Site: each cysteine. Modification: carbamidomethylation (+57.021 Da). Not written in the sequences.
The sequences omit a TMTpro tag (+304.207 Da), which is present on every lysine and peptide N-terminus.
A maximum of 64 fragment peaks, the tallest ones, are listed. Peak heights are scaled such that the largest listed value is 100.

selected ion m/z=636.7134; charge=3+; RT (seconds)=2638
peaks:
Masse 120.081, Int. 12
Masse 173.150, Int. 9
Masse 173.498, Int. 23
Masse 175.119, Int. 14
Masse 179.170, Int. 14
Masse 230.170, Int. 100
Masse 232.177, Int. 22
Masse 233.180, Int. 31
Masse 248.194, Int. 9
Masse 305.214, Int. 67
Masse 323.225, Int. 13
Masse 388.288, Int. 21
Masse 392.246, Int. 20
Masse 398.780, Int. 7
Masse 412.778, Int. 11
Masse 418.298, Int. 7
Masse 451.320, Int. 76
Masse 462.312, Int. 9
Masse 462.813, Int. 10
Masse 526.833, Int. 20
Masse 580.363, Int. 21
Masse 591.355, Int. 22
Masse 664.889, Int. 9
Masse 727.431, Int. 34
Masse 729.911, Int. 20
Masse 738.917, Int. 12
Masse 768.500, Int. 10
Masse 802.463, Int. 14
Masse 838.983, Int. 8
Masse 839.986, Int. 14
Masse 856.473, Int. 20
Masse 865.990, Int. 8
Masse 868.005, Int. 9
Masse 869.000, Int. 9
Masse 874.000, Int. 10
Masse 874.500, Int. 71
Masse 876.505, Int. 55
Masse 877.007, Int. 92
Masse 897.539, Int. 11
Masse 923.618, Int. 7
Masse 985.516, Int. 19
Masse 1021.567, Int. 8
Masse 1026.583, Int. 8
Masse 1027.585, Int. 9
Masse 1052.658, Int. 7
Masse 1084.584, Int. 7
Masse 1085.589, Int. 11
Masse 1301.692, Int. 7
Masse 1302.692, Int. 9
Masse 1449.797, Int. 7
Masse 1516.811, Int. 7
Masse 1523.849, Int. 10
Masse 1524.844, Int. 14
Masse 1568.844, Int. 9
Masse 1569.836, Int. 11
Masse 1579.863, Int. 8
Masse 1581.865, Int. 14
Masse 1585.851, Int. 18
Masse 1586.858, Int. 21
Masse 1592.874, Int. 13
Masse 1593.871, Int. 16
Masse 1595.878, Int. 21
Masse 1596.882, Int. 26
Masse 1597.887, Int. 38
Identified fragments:
451.320 y1
580.363 y2
727.431 y3
856.473 y4
985.516 y5
1084.584 y6
392.246 b1
412.778 b2++
923.618 b3
462.312 b3++
1052.658 b4
526.833 b4++
591.355 b5++
664.889 b6++
120.081 imm. F
305.214 intact tag
462.813 b3++ isotope
What it could be:
- SKVEEFEK (0.99)
Modified residues: only the fixed ones
Elemental formula: C68[13C]21H145N13[15N]6O25
Monoisotopic mass: 1907.1186 Da
Cleavages seen: 7 of 7
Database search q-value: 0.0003

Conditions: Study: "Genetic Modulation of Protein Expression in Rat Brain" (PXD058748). The sample comes from Rattus norvegicus. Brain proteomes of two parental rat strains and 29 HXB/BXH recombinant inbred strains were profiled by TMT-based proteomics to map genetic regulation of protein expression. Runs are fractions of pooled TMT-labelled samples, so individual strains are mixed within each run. Recorded for this sample: material: whole brain. The peptides result from digestion with trypsin. The fragmentation method was HCD, and the measurements were made on Orbitrap Fusion.